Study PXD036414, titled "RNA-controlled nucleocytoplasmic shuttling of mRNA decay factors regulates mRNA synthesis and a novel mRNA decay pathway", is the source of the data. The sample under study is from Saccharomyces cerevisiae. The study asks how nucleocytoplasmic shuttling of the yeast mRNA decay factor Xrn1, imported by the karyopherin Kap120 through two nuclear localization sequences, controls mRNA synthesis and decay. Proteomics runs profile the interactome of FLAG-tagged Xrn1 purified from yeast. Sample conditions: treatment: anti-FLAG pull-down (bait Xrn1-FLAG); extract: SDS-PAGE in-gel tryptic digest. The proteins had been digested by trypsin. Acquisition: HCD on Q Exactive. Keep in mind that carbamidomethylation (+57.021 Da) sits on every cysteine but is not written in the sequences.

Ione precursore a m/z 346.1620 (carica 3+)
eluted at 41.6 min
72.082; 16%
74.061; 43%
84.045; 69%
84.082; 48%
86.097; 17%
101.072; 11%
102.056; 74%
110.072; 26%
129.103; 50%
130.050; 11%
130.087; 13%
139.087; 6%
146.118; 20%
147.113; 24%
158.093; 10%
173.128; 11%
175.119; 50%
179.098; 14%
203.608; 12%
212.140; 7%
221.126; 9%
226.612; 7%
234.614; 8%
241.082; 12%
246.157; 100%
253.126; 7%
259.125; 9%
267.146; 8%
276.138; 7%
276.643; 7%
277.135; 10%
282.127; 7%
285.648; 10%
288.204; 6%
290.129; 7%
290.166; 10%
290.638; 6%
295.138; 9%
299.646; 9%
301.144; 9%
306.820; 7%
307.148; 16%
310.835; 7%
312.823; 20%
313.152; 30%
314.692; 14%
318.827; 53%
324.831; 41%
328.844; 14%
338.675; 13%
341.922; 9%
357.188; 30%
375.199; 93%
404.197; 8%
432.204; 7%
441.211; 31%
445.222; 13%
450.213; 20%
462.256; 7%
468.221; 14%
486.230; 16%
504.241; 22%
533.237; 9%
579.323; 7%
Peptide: M(+15.99)KQEEEAR
Match confidence: very high
Explained intensity: 48%; Bonds covered: 7 of 7; Source protein: RNA polymerase-associated protein CTR9 (CTR9, P89105); Taxon: Saccharomyces cerevisiae; Observed mass: 1035.464 Da; Order taken from the database: none
Peaks accounted for:
mz,ion
246.157,y2
375.199,y3
102.056,E immonium
84.045,E-18 immonium
175.119,y1
84.082,K-17 immonium
324.831,precursor-64^3+
357.188,y3-18
504.241,y4
486.230,y4-18
179.098,y3-18^2+
445.222,y7^2+
101.072,Q immonium
158.093,y1-17
533.237,b4
404.197,b3
276.138,b2
212.140,b2-64